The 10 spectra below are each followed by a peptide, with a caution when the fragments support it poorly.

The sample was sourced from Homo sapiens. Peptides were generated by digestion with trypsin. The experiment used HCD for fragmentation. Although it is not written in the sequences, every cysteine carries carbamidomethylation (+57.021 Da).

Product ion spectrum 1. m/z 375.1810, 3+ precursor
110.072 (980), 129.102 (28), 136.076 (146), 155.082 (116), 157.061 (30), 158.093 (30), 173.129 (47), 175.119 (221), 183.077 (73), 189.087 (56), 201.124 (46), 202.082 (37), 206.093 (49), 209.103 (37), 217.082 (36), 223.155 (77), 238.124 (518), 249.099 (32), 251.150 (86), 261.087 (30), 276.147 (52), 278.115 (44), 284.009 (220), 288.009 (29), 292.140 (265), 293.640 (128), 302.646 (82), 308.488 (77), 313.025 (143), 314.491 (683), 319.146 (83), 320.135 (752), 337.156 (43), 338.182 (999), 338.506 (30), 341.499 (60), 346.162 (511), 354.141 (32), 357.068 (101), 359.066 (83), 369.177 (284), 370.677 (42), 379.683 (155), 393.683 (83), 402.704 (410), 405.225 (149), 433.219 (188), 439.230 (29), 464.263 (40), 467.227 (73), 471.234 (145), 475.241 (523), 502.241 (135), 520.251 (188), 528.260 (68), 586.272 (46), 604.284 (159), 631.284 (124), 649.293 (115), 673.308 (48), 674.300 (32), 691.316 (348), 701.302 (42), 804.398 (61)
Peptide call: [Gln->pyro-Glu]-QAHLSEHYR (99%)
Modified residues: cyclisation to pyroglutamate on the N-terminus; Theoretical neutral mass: 1122.5207 Da; Backbone bonds with an ion: 7 of 8; Protein's organism: Homo sapiens
Assignments: imm. H 110.072, imm. Y 136.076, a2 155.082, y1-NH3 158.093, int(LS-CO) 173.129, y1 175.119, b2 183.077, int(SE-CO) 189.087, int(LS) 201.124, int(AH) 209.103, int(SE) 217.082, int(HL-CO) 223.155, y3++ 238.124, int(HL) 251.150, a3 292.140, y4-H2O++ 293.640, y4++ 302.646, y7+++ 314.491, b3 320.135, y5-H2O++ 337.156, y2 338.182, y5++ 346.162, int(SEH) 354.141, p-H2O+++ 369.177, b7++ 393.683, y6++ 402.704, a4 405.225, b4 433.219, int(HLSE) 467.227, y7++ 471.234, y3 475.241, b5-H2O 502.241, b5 520.251, y4-H2O 586.272, y4 604.284, b6-H2O 631.284, b6 649.293, y5-H2O 673.308, y5 691.316, y6 804.398

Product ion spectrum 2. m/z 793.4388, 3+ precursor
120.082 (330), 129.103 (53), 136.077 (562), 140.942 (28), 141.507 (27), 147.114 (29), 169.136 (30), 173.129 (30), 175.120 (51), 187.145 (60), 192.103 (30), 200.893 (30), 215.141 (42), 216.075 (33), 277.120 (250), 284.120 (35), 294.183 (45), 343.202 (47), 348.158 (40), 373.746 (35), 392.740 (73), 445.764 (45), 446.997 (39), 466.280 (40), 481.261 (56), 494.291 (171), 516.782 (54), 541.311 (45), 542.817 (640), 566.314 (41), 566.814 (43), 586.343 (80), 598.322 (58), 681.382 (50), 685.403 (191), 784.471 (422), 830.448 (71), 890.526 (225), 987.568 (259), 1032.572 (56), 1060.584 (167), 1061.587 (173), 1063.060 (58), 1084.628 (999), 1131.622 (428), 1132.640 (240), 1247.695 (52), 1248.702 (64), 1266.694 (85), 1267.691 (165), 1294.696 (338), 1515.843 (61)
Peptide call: SRTLQVVFEAYPPPTVLWFK (99%)
Modified residues: none; Theoretical neutral mass: 2377.2834 Da; Backbone bonds with an ion: 11 of 19; Protein's organism: Homo sapiens
Assignments: imm. F 120.082, y1-H2O 129.103, imm. Y 136.077, y1 147.114, int(TL-CO) 187.145, int(TL) 215.141, int(FE) 277.120, y2 294.183, b6++ 343.202, int(FEA) 348.158, b7++ 392.740, y7++ 445.764, b8++ 466.280, y8++ 494.291, y9++ 542.817, b10++ 566.314, b10++ 13C 566.814, b5 586.343, b6 685.403, b7 784.471, y7 890.526, y8 987.568, b9 1060.584, b9 13C 1061.587, y9 1084.628, b10 1131.622, y10 1247.695, y10 13C 1248.702, a11 1266.694, b11 1294.696

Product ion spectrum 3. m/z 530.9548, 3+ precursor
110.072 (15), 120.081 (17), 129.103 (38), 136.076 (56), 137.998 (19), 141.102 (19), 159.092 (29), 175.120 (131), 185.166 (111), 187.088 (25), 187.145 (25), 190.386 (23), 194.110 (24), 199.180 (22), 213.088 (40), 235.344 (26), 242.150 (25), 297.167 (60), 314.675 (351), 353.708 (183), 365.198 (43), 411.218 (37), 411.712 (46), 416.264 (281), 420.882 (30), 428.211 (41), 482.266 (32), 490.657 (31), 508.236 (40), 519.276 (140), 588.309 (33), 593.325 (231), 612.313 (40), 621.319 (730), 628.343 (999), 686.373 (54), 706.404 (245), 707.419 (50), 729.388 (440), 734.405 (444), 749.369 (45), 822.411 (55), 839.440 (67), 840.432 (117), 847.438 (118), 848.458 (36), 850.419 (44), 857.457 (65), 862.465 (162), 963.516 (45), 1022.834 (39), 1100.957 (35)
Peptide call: YRMGLIQTPDQLR (99%)
Modified residues: none; Theoretical neutral mass: 1589.8348 Da; Backbone bonds with an ion: 7 of 12; Protein's organism: Homo sapiens
Assignments: imm. Y 136.076, y1 175.120, int(PD) 213.088, int(IQ) 242.150, y5++ 314.675, y6++ 365.198, y3 416.264, b8++ 482.266, b4 508.236, b10++ 588.309, a5 593.325, b5 621.319, y5 628.343, y6 729.388, b6 734.405, y7-H2O 839.440, y7-NH3 840.432, y7 857.457, b7 862.465, b8 963.516

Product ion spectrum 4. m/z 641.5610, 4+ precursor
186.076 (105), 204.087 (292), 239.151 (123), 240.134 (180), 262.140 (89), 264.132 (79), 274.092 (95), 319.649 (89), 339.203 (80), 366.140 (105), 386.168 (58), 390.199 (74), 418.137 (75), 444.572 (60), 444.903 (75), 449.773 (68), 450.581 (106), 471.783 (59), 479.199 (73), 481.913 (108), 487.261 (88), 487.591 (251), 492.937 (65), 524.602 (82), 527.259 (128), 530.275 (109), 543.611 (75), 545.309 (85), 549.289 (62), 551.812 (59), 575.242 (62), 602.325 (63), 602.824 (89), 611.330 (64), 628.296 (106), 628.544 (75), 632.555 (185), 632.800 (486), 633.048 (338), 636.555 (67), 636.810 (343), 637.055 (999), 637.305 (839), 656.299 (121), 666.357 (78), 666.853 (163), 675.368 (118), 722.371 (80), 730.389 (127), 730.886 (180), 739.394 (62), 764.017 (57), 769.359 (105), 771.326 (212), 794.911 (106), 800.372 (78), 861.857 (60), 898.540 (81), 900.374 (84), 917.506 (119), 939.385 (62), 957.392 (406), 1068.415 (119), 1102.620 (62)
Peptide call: QKVEKVKHEDQQQGEDEHQDK via the M+1 peak (90%)
Modified residues: none; Theoretical neutral mass: 2561.2106 Da; Backbone bonds with an ion: 12 of 20; Protein's organism: Homo sapiens
Assignments: b2-H2O 239.151, b2-NH3 240.134, y2 262.140, y4++ 264.132, y5-H2O++ 319.649, b3-NH3 339.203, y6++ 386.168, y3 390.199, b11+++ 450.581, y8++ 479.199, y4 527.259, b9-NH3++ 545.309, b10-H2O++ 602.325, b10-NH3++ 602.824, b10++ 611.330, p-H2O++++ 636.810, p-NH3++++ 637.055, p-NH3++++ 13C 637.305, y5 656.299, b11-H2O++ 666.357, b11-NH3++ 666.853, b11++ 675.368, b12-H2O++ 730.389, b12-NH3++ 730.886, b12++ 739.394, y19+++ 769.359, y6 771.326, b13-NH3++ 794.911, y14++ 861.857, y7 900.374, y8-H2O 939.385, y8 957.392, y9-NH3 1068.415

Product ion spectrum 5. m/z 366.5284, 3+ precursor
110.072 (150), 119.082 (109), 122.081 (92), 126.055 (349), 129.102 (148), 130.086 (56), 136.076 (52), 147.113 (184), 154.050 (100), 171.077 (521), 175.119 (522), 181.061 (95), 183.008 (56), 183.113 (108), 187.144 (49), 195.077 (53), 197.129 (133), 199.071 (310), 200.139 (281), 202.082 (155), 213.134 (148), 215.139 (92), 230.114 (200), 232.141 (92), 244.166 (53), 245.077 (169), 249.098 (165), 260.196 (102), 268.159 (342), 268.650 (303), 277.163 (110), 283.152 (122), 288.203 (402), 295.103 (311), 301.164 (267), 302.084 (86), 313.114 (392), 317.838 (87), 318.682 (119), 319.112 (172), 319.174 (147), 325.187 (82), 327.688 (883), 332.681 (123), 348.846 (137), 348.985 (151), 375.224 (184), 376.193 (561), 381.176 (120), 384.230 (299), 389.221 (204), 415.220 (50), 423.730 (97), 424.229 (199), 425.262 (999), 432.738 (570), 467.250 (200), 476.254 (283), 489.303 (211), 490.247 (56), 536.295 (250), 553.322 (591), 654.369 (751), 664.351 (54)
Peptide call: Q[Deamidated]SNLTQHLR (60%) or QSN[Deamidated]LTQHLR (35%)
Protein's organism: Homo sapiens
Assignments (first sequence): imm. H 110.072, y1 175.119, int(LT-CO) 187.144, int(LT-H2O) 197.129, b2-H2O 199.071, int(SN) 202.082, y3++ 213.134, int(LT) 215.139, int(TQ) 230.114, y4-NH3++ 268.650, y4++ 277.163, y2 288.203, b3-H2O 313.114, y5-H2O++ 318.682, y5-NH3++ 319.174, y5++ 327.688, y6-H2O++ 375.224, y6++ 384.230, y3 425.262, y7-NH3++ 432.738, y8-NH3++ 476.254, y4-NH3 536.295, y4 553.322, y5 654.369

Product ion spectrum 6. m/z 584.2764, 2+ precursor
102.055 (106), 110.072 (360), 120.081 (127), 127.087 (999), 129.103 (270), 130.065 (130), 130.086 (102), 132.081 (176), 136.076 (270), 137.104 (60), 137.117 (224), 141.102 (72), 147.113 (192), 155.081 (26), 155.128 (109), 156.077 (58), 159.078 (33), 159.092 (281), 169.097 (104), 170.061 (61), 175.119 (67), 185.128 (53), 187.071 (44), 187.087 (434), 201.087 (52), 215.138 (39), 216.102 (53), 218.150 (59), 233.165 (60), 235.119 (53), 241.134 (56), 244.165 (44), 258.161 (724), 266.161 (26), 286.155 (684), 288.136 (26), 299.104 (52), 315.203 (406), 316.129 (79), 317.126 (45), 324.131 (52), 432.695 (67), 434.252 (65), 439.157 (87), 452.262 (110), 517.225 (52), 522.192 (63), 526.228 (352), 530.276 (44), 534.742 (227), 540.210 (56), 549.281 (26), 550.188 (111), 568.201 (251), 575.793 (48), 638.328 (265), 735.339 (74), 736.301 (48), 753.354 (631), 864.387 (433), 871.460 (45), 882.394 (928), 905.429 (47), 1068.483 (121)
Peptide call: VWEDGEHPAK (99%)
Modified residues: none; Theoretical neutral mass: 1166.5356 Da; Backbone bonds with an ion: 8 of 9; Protein's organism: Homo sapiens
Assignments: imm. E 102.055, imm. H 110.072, y1-H2O 129.103, y1-NH3 130.086, int(PA-CO) 141.102, y1 147.113, int(GE-CO) 159.078, imm. W 159.092, int(PA) 169.097, int(GE) 187.071, y2 218.150, int(HP) 235.119, a2 258.161, b2 286.155, int(WE-CO) 288.136, y3 315.203, int(WE) 316.129, int(GEH) 324.131, y8-H2O++ 432.695, y4-H2O 434.252, int(DGEH) 439.157, y4 452.262, y9-NH3++ 526.228, y9++ 534.742, y6 638.328, y7-H2O 735.339, y7 753.354, y8-H2O 864.387, y8 882.394, y9 1068.483

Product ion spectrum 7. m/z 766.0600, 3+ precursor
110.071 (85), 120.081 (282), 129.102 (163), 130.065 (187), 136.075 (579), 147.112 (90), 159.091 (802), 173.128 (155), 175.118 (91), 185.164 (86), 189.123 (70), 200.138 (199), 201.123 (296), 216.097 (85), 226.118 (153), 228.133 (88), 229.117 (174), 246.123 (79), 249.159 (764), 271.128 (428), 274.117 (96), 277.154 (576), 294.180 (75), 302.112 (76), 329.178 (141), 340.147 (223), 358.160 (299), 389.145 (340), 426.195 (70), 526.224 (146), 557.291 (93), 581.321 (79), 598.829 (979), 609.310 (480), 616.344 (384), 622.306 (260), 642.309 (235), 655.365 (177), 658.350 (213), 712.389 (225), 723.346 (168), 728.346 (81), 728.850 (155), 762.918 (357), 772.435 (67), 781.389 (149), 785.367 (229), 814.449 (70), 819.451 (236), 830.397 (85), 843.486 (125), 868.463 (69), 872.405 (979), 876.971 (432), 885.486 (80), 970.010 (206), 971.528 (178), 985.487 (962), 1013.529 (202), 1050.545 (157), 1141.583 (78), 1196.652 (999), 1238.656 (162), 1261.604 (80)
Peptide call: [Acetyl]-DISWDLTNLPQQARPPFQK (95%)
Modified residues: acetylation on the N-terminus; Theoretical neutral mass: 2295.1648 Da; Backbone bonds with an ion: 13 of 18; Protein's organism: Homo sapiens
Assignments: imm. F 120.081, y1-H2O 129.102, y1 147.112, imm. W 159.091, int(IS-CO) 173.128, int(NL-CO) 200.138, int(IS) 201.123, int(TN) 216.097, int(PQ) 226.118, int(NL) 228.133, int(DL) 229.117, int(SW-CO) 246.123, b2 271.128, int(SW) 274.117, int(WD) 302.112, b3-H2O 340.147, b3 358.160, int(SWD) 389.145, b4-H2O 526.224, y10++ 598.829, y5 616.344, y11++ 655.365, y12++ 712.389, y13++ 762.918, y6 772.435, y14++ 819.451, y7 843.486, y15-NH3++ 868.463, y15++ 876.971, y16++ 970.010, y8 971.528, y17++ 1013.529, y10 1196.652

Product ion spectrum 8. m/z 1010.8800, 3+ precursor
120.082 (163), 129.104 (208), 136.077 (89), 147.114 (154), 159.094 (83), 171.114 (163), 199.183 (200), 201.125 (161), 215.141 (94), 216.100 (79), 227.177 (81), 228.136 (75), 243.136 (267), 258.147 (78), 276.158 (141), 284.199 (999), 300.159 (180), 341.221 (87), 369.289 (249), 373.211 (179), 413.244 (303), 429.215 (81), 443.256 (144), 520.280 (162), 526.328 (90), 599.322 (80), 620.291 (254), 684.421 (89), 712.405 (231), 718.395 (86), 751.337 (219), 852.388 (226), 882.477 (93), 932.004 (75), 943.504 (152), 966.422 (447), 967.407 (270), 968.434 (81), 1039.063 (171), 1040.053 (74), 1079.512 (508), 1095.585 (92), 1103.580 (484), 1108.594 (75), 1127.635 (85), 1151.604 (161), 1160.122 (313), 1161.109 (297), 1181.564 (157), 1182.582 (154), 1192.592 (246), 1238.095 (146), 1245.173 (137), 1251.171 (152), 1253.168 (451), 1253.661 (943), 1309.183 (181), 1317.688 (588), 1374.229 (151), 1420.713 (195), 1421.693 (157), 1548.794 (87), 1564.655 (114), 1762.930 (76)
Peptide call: LGLIEWLENTVTLKDLLLNTMSQEEK (99%)
Modified residues: none; Theoretical neutral mass: 3029.5995 Da; Backbone bonds with an ion: 18 of 25; Protein's organism: Homo sapiens
Assignments: y1-H2O 129.104, y1 147.114, imm. W 159.094, b2 171.114, int(LI-CO) 199.183, int(TV) 201.125, int(TL) 215.141, int(NT) 216.100, int(LI) 227.177, int(LN) 228.136, int(IE) 243.136, y2-H2O 258.147, y2 276.158, b3 284.199, int(LLN) 341.221, int(GLIE) 413.244, int(IEW) 429.215, b5 526.328, y5 620.291, b6 712.405, y6 751.337, y7 852.388, y8 966.422, y18++ 1039.063, y9 1079.512, y19++ 1103.580, b10-H2O 1151.604, y20++ 1160.122, y10 1192.592, y21++ 1253.168, y21++ 13C 1253.661, y22-NH3++ 1309.183, y22++ 1317.688, y23++ 1374.229, y12 1420.713, y13 1548.794, y15 1762.930

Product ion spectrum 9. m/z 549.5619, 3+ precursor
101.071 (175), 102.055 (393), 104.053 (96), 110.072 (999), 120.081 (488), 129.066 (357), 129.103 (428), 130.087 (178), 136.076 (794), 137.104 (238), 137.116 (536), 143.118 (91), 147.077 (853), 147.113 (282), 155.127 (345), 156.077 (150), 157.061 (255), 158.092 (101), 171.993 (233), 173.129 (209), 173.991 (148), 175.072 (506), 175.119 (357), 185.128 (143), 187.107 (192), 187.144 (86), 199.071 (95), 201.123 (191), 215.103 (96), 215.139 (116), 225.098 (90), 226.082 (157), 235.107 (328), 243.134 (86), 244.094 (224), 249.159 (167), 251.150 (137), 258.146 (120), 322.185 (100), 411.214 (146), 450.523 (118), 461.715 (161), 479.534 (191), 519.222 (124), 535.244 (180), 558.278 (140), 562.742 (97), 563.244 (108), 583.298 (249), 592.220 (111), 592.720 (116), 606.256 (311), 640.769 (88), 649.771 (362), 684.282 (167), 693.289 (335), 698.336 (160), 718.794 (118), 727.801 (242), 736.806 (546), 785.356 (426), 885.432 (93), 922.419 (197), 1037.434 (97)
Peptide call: SSSSSSSN[Deamidated]HSDNFFR (99%)
Modified residues: deamidation on N8; Theoretical neutral mass: 1645.6605 Da; Backbone bonds with an ion: 12 of 14; Protein's organism: Homo sapiens
Assignments: imm. H 110.072, imm. F 120.081, a2 147.077, b2-H2O 157.061, y1-NH3 158.092, b2 175.072, y1 175.119, int(HS) 225.098, b3-H2O 244.094, y2 322.185, y7++ 461.715, y8++ 519.222, y9++ 562.742, y9++ 13C 563.244, y4 583.298, b7-H2O 592.220, y10++ 606.256, y11-H2O++ 640.769, y11++ 649.771, y12-H2O++ 684.282, y12++ 693.289, y5 698.336, y13-H2O++ 727.801, y13++ 736.806, y6 785.356, y7 922.419, y8 1037.434

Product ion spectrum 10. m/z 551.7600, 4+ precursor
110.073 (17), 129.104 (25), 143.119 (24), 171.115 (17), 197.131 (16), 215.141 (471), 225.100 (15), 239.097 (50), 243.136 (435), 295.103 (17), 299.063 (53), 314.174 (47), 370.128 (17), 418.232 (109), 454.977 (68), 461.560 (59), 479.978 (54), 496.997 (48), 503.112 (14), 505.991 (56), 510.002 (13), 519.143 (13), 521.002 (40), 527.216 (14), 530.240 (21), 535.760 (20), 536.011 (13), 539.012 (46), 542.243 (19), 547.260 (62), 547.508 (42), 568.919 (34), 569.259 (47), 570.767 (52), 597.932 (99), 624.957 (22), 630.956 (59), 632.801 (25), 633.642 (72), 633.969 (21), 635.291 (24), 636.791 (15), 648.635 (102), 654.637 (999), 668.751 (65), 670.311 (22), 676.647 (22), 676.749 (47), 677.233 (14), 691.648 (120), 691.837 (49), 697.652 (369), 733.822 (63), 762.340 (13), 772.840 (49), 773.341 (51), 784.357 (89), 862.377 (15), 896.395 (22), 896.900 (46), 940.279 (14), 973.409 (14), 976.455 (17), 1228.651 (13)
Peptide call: LEAVSHTSDM[Oxidation]HRGYADSPSK (90%)
Modified residues: oxidation on M10; Theoretical neutral mass: 2202.9964 Da; Backbone bonds with an ion: 9 of 19; Protein's organism: Homo sapiens
Assignments: imm. H 110.073, y1-H2O 129.104, int(AV-CO) 143.119, int(AV) 171.115, a2 215.141, int(SH) 225.100, b2 243.136, b3 314.174, y4 418.232, p-CH4SO++++ 535.760, p-CH4SO++++ 13C 536.011, p-H2O++++ 547.260, p-NH3++++ 547.508, y15+++ 568.919, y16+++ 597.932, y17+++ 630.956, y11++ 632.801, y18+++ 654.637, y19+++ 697.652, y13++ 733.822, y14++ 784.357, y16++ 896.395, y16++ 13C 896.900